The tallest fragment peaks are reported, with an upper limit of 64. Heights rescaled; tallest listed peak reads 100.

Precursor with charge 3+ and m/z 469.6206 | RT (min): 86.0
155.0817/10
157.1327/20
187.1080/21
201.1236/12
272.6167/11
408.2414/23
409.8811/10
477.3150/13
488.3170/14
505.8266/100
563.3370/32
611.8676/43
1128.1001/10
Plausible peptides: {"ALPDGPVTIVIRR": "very likely"}
Molecular formula: C63H111N19O17
Precursor mass error: -0.4 ppm
Explained intensity: 72%
Cleavages seen: 4 of 12
Protein match: Pro-interleukin-16 (Il16, O54824)
Residues: 1296-1308
Measured neutral mass: 1405.840 Da
Order taken from the database: A1-L2, P6-R13
Identified fragments: 477.3150 is y8^2+ | 505.8266 is y9^2+ | 563.3370 is y10^2+ | 611.8676 is y11^2+ | 157.1327 is a2 | 155.0817 is int. GP | 201.1236 is int. VT

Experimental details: The sample was obtained from Mus musculus. The digest was prepared with trypsin. Data were collected with HCD fragmentation on Orbitrap Exploris 480.